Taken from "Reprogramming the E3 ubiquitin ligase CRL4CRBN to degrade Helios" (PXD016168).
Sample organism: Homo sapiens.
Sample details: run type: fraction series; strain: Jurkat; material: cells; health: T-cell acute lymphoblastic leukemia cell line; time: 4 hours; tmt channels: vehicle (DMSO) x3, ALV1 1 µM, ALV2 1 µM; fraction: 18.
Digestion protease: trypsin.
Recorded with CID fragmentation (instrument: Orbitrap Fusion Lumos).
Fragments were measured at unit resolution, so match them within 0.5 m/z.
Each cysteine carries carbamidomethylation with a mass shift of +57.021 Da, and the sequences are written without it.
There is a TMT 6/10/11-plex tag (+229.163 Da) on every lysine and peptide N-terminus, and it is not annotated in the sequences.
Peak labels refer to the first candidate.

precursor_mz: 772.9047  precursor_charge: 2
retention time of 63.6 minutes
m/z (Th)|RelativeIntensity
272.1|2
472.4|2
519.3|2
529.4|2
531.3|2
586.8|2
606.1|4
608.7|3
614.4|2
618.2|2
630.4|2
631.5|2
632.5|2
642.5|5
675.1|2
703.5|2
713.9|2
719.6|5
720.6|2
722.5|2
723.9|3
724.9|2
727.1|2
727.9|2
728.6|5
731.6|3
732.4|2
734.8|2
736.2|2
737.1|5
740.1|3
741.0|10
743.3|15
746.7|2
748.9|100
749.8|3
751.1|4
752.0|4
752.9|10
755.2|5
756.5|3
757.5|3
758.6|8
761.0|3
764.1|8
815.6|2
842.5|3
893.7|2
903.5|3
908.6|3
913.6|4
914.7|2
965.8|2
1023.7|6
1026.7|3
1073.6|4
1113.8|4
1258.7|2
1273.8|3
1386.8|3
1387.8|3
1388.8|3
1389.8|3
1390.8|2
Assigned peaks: {"p-H2O^2": 764.1, "b5": 642.5, "b8": 913.6, "y10": 1073.6, "b7": 842.5, "y7-H2O": 756.5, "b11": 1273.8, "b9": 1026.7, "y8": 903.5, "b4": 529.4, "b3": 472.4, "b8 isotope": 914.7, "y4": 519.3}
Rank 1: GGQGLEAALSCPR
Est. probability: 90%
Mods: only the fixed ones
Mass error: -2.0 ppm
Backbone bonds with an ion: 7 of 12
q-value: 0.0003
Neutral mass: 1543.795 Da
Residues whose order the peaks leave open: G1-Q3, E6-A7, S10-C11, P12-R13